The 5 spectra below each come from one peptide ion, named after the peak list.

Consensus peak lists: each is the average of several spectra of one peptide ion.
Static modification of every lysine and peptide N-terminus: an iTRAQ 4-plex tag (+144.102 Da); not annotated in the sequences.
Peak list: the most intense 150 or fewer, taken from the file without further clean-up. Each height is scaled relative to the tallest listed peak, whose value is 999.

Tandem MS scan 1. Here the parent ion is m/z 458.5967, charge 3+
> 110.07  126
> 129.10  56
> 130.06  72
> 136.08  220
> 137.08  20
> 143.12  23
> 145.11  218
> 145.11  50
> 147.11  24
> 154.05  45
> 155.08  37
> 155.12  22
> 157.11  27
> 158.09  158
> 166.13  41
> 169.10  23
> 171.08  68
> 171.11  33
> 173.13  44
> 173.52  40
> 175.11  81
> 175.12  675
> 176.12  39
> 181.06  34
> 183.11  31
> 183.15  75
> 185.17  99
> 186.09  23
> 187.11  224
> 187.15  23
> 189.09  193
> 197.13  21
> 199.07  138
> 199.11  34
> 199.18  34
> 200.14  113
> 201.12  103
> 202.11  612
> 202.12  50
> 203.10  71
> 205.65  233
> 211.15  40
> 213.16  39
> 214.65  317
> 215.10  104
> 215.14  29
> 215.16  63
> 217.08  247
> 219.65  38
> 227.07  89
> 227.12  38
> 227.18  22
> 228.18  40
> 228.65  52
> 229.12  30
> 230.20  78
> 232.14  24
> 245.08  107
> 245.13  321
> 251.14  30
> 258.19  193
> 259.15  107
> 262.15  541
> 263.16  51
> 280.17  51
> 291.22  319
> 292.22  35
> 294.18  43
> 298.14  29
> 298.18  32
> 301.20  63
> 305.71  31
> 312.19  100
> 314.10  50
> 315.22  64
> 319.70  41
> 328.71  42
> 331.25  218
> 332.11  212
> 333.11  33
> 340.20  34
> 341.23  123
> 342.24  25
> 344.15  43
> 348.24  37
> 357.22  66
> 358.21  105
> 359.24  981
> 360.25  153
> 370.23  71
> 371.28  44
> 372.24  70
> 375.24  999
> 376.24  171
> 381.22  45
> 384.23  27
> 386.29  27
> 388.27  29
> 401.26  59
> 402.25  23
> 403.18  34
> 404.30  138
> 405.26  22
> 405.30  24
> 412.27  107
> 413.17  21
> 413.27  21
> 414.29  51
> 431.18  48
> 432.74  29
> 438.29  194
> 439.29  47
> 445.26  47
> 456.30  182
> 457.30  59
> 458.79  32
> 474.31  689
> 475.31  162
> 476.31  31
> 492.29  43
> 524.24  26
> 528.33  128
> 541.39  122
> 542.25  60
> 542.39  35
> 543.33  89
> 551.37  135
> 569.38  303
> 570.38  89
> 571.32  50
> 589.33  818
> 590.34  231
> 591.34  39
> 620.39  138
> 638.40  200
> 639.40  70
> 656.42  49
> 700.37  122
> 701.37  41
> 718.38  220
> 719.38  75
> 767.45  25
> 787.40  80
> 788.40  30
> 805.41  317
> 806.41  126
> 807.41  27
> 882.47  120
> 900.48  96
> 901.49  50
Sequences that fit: {"LTPLSEDVISR": "99%"}
PTMs: only the fixed ones | Intensity explained: 71% | Bonds covered: 10 of 10
Fragment assignments:
175.12 y1
262.15 y2
375.24 y3
474.31 y4
589.33 y5
718.38 y6
805.41 y7
258.19 b1
359.24 b2
456.30 b3
569.38 b4
656.42 b5
900.48 b7
157.11 y1-H2O
158.09 y1-NH3
245.13 y2-NH3
357.22 y3-H2O
358.21 y3-NH3
228.65 y4-H2O++
571.32 y5-H2O
700.37 y6-H2O
787.40 y7-H2O
341.23 b2-H2O
438.29 b3-H2O
551.37 b4-H2O
638.40 b5-H2O
767.45 b6-H2O
882.47 b7-H2O
230.20 a1
331.25 a2
541.39 a4
171.11 internal-TP-CO
173.13 internal-LS-CO
183.11 internal-LS-H2O
183.15 internal-PL-CO
185.17 internal-VI-CO
187.11 internal-DV-CO
189.09 internal-SE-CO
199.07 internal-SE-H2O
199.11 internal-TP
201.12 internal-LS
211.15 internal-PL
213.16 internal-VI
215.10 internal-DV
217.08 internal-SE
227.07 internal-ED-H2O
245.08 internal-ED
280.17 internal-PLS-H2O
294.18 internal-TPL-H2O
298.18 internal-PLS
312.19 internal-TPL
314.10 internal-SED-H2O
332.11 internal-SED
344.15 internal-EDV
431.18 internal-SEDV
542.25 internal-PLSED
145.11 tag ion
176.12 y1 M+1
263.16 y2 M+1
333.11 internal-SED M+1
342.24 b2-H2O M+1
360.25 b2 M+1
376.24 y3 M+1
439.29 b3-H2O M+1
457.30 b3 M+1
475.31 y4 M+1
476.31 y4 M+2
542.39 a4 M+1
570.38 b4 M+1
590.34 y5 M+1
591.34 y5 M+2
639.40 b5-H2O M+1
701.37 y6-H2O M+1
719.38 y6 M+1
788.40 y7-H2O M+1
806.41 y7 M+1
807.41 y7 M+2
901.49 b7 M+1

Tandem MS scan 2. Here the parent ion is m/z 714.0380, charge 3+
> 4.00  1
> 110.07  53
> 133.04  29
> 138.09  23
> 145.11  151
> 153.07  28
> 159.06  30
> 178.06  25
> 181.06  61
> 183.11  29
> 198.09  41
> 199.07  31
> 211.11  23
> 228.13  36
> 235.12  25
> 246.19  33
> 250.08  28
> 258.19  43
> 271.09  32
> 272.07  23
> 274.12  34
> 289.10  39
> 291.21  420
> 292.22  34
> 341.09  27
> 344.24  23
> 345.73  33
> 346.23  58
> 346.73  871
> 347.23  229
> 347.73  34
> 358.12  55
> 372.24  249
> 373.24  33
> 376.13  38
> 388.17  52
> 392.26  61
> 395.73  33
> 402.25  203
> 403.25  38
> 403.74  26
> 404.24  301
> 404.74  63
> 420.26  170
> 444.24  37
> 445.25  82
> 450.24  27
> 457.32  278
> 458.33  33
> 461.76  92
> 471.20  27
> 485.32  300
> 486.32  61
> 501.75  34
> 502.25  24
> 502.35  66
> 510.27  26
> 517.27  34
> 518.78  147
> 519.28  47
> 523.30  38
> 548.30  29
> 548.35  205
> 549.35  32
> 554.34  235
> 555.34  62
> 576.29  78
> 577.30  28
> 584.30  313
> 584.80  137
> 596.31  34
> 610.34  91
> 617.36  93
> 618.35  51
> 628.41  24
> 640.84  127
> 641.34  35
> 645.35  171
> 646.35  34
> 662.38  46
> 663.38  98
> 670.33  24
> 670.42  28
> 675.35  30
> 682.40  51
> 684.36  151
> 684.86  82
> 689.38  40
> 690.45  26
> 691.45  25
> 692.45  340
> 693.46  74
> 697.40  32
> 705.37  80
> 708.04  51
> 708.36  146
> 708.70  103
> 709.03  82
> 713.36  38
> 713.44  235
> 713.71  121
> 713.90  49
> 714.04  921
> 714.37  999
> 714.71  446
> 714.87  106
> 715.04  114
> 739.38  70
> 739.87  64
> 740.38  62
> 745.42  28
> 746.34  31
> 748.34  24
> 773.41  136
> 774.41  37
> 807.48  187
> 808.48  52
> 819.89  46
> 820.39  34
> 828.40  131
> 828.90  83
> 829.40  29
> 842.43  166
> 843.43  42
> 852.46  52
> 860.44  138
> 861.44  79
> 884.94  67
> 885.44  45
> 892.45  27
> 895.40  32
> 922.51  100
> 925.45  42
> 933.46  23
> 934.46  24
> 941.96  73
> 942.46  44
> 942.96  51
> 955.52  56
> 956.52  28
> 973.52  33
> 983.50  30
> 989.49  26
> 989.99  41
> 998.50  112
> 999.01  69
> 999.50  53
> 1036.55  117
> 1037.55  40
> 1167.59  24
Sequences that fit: {"INNLYNNNNDDEKK": "90%"}
PTMs: only the fixed ones | Intensity explained: 49% | Bonds covered: 7 of 13
Fragment assignments:
291.21 y1
692.45 y3
346.73 y3++
807.48 y4
404.24 y4++
922.51 y5
461.76 y5++
1036.55 y6
518.78 y6++
884.94 y12++
941.96 y13++
258.19 b1
372.24 b2
925.45 b13++
395.73 y4-NH3++
510.27 y6-NH3++
344.24 a2
708.04 precursor-H2O+++
708.36 precursor-NH3+++
714.04 precursor+++
517.27 internal-DEK
145.11 tag ion
292.22 y1 M+1
347.23 y3++ M+1
347.73 y3++ M+2
373.24 b2 M+1
404.74 y4++ M+1
519.28 y6++ M+1
693.46 y3 M+1
708.70 precursor-NH3+++ M+1
709.03 precursor-NH3+++ M+2
714.37 precursor+++ M+1
714.71 precursor+++ M+2
715.04 precursor+++ M+3
808.48 y4 M+1
885.44 y12++ M+1
942.46 y13++ M+1
942.96 y13++ M+2
1037.55 y6 M+1

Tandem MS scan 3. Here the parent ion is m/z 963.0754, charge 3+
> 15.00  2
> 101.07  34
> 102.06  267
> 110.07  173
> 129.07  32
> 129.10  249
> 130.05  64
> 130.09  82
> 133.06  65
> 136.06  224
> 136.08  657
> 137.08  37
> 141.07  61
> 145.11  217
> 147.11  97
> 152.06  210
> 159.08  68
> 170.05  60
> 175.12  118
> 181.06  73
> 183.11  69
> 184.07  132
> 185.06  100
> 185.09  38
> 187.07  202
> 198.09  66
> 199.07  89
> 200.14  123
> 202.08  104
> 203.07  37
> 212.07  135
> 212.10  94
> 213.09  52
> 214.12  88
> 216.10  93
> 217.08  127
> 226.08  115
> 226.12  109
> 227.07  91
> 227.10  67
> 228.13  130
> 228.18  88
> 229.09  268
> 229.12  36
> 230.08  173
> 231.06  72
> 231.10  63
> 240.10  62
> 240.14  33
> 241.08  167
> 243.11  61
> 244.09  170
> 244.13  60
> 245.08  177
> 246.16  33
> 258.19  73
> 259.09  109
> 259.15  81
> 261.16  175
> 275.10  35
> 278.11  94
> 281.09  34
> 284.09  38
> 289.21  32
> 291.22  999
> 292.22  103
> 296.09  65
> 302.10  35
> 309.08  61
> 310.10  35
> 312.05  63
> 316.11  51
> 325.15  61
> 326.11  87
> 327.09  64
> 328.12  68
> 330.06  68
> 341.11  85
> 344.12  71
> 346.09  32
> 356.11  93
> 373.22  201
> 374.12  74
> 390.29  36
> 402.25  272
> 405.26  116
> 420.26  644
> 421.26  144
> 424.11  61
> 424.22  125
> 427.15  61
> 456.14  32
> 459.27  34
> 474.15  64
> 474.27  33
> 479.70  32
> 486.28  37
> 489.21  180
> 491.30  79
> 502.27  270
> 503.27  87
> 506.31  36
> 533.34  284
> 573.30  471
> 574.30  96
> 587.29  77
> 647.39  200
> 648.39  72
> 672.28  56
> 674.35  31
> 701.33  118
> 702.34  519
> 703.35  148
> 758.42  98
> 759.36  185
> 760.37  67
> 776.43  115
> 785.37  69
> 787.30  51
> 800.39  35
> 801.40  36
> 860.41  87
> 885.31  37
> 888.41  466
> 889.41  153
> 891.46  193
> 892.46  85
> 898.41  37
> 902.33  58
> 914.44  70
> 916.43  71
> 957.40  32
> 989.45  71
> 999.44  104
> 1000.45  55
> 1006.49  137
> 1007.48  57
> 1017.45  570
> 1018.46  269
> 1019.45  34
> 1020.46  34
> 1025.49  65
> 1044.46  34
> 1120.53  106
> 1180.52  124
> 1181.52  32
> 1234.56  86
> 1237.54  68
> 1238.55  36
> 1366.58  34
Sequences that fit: {"IDEAEGEEYGEDGDNNDDENIEK": "99%"}
PTMs: only the fixed ones | Intensity explained: 66% | Bonds covered: 20 of 22
Fragment assignments:
291.22 y1
420.26 y2
533.34 y3
647.39 y4
776.43 y5
891.46 y6
1006.49 y7
1120.53 y8
1234.56 y9
258.19 b1
373.22 b2
502.27 b3
573.30 b4
702.34 b5
759.36 b6
888.41 b7
1017.45 b8
1180.52 b9
1237.54 b10
1366.58 b11
402.25 y2-H2O
758.42 y5-H2O
989.45 y7-NH3
999.44 b8-H2O
474.27 a3
674.35 a5
860.41 a7
957.40 precursor-NH3+++
159.08 internal-EG-CO
187.07 internal-EG
200.14 internal-NI-CO
202.08 internal-DN-CO
203.07 internal-DD-CO
216.10 internal-EN-CO
217.08 internal-DE-CO
226.08 internal-EN-H2O
227.07 internal-DE-H2O
228.13 internal-NI
229.09 internal-NN
230.08 internal-DN
231.06 internal-DD
231.10 internal-EE-CO
241.08 internal-EE-H2O
244.09 internal-EN
245.08 internal-DE
259.09 internal-EE
284.09 internal-GED-H2O
302.10 internal-GED
316.11 internal-DEA
344.12 internal-DNN
474.15 internal-NDDE
102.06 imm E
136.08 imm Y
145.11 tag ion
137.08 imm Y M+1
292.22 y1 M+1
421.26 y2 M+1
503.27 b3 M+1
574.30 b4 M+1
648.39 y4 M+1
703.35 b5 M+1
760.37 b6 M+1
889.41 b7 M+1
892.46 y6 M+1
1000.45 b8-H2O M+1
1007.48 y7 M+1
1018.46 b8 M+1
1019.45 b8 M+2
1020.46 b8 M+3
1181.52 b9 M+1
1238.55 b10 M+1

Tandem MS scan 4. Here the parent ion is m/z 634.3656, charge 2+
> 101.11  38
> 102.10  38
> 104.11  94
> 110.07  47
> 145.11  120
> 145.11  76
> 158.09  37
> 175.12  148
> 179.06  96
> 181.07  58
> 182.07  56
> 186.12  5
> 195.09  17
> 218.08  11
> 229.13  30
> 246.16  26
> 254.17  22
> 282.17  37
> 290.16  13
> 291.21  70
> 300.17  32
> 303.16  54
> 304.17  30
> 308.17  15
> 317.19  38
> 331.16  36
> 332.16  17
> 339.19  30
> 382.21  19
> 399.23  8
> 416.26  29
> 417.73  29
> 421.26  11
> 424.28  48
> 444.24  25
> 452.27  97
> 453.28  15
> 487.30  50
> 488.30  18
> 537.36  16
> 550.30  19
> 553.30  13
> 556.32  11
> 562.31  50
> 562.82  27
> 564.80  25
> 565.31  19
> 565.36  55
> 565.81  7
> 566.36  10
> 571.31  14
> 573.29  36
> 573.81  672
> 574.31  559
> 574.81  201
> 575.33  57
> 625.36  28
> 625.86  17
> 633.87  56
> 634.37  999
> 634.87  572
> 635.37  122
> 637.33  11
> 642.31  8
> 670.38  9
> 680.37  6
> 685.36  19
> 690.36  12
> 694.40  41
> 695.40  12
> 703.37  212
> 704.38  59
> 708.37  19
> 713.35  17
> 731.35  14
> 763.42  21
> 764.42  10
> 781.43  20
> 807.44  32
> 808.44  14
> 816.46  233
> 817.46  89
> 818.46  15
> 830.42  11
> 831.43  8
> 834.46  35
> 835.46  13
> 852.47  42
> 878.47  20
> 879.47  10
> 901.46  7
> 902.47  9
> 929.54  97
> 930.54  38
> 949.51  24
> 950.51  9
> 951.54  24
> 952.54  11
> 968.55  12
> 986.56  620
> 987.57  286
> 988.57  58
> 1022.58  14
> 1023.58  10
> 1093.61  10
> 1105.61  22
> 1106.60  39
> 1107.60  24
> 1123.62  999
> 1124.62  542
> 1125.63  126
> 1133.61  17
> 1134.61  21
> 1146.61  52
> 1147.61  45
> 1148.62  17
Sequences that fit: {"HGLLESAVAAR": "99%"}
PTMs: only the fixed ones | Intensity explained: 50% | Bonds covered: 10 of 10
Fragment assignments:
175.12 y1
246.16 y2
317.19 y3
416.26 y4
487.30 y5
703.37 y7
816.46 y8
929.54 y9
986.56 y10
282.17 b1
339.19 b2
452.27 b3
565.36 b4
694.40 b5
781.43 b6
852.47 b7
951.54 b8
1022.58 b9
1093.61 b10
158.09 y1-NH3
229.13 y2-NH3
300.17 y3-NH3
399.23 y4-NH3
556.32 y6-H2O
685.36 y7-H2O
968.55 y10-H2O
763.42 b6-H2O
382.21 b6-H2O++
834.46 b7-H2O
417.73 b7-H2O++
254.17 a1
424.28 a3
537.36 a4
625.36 precursor-H2O++
634.37 precursor++
110.07 imm H
145.11 tag ion
453.28 b3 M+1
488.30 y5 M+1
566.36 b4 M+1
625.86 precursor-H2O++ M+1
634.87 precursor++ M+1
635.37 precursor++ M+2
695.40 b5 M+1
704.38 y7 M+1
764.42 b6-H2O M+1
817.46 y8 M+1
818.46 y8 M+2
835.46 b7-H2O M+1
930.54 y9 M+1
952.54 b8 M+1
987.57 y10 M+1
988.57 y10 M+2
1023.58 b9 M+1

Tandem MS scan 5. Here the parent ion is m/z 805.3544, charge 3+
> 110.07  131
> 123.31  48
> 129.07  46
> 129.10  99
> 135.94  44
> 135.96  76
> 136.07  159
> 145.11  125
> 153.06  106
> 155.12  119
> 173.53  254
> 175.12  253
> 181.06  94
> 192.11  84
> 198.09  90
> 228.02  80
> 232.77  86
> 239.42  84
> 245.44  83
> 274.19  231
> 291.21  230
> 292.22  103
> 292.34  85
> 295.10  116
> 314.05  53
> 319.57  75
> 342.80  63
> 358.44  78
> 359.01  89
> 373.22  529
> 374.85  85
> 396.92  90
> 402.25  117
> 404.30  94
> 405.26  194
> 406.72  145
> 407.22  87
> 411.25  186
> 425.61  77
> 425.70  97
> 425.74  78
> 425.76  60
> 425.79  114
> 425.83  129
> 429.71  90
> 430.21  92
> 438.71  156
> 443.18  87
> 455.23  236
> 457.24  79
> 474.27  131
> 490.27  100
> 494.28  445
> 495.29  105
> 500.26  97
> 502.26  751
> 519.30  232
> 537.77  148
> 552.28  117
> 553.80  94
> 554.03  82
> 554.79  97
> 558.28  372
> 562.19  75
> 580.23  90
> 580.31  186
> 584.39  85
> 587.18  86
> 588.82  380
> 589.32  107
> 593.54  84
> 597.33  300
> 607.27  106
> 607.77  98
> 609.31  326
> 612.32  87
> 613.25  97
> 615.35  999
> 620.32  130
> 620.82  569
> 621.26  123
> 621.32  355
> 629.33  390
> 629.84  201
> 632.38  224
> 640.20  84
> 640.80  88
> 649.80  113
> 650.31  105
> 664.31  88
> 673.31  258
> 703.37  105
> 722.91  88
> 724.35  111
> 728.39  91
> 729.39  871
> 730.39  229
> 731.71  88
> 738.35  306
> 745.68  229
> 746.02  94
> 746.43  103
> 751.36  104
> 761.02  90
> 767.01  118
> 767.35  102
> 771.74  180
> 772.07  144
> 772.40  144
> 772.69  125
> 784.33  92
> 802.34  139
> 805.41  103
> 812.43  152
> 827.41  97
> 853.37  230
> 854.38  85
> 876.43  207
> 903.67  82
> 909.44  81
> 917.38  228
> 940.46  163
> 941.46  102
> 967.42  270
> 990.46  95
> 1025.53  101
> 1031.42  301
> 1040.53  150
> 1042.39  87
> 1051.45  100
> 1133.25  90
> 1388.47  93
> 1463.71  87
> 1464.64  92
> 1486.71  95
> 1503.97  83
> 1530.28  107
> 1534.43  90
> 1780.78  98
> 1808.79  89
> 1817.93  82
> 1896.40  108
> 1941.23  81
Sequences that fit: {"IDELNM[Oxidation]NLS[Phospho]INDEDM[Oxidation]HVR": "99%"}
PTMs: oxidation on M6, phosphorylation on S9 and oxidation on M15 | Intensity explained: 39% | Bonds covered: 14 of 17
Fragment assignments:
175.12 y1
274.19 y2
411.25 y3
558.28 y4
673.31 y5
802.34 y6
917.38 y7
1031.42 y8
373.22 b2
502.26 b3
615.35 b4
729.39 b5
876.43 b6
990.46 b7
494.28 y4-CH4SO
609.31 y5-CH4SO
738.35 y6-CH4SO
784.33 y6-H2O
853.37 y7-CH4SO
967.42 y8-CH4SO
607.27 y10-H3PO4++
597.33 b4-H2O
812.43 b6-CH4SO
474.27 a3
772.69 precursor-H3PO4+++
110.07 imm H
145.11 tag ion
495.29 y4-CH4SO M+1
607.77 y10-H3PO4++ M+1
730.39 b5 M+1
854.38 y7-CH4SO M+1

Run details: Taxonomy: Plasmodium falciparum. Fragmentation was done with HCD.